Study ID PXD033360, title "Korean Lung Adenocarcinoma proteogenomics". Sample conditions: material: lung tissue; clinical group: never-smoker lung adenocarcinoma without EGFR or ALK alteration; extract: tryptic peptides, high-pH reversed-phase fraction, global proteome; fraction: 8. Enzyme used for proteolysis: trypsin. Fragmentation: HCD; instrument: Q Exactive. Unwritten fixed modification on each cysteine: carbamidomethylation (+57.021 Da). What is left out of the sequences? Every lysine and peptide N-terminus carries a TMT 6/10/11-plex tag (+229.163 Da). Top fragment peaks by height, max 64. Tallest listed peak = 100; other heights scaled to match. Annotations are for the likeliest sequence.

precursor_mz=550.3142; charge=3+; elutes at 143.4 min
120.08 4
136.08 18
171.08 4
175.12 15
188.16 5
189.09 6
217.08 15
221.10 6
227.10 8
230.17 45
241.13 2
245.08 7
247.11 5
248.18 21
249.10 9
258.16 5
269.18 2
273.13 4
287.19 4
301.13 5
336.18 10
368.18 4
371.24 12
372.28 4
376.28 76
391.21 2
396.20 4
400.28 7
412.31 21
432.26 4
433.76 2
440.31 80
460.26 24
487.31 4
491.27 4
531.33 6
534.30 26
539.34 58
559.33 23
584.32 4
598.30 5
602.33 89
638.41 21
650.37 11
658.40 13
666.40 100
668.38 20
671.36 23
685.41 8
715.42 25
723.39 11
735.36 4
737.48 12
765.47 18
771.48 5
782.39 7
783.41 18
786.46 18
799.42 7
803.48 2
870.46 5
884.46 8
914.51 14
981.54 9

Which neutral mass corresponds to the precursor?
Multiplying (m/z − 1.00728) by 3 gives a neutral mass of 1647.921 Da.

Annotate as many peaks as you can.
y1+ 376.28; y2+ 539.34; y3+ 668.38; y4+ 783.41; y5+ 884.46; b2+ 440.31; b4+ 666.40; b5+ 765.47; b7+ 981.54; y3-H2O+ 650.37; a2+ 412.31; a4+ 638.41; a5+ 737.48; internal TD-CO 189.09; internal TD 217.08; internal PE 227.10; internal DE 245.08; imm. Y 136.08; intact tag 230.17

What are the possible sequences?
PLPEVTDEYK (highly likely)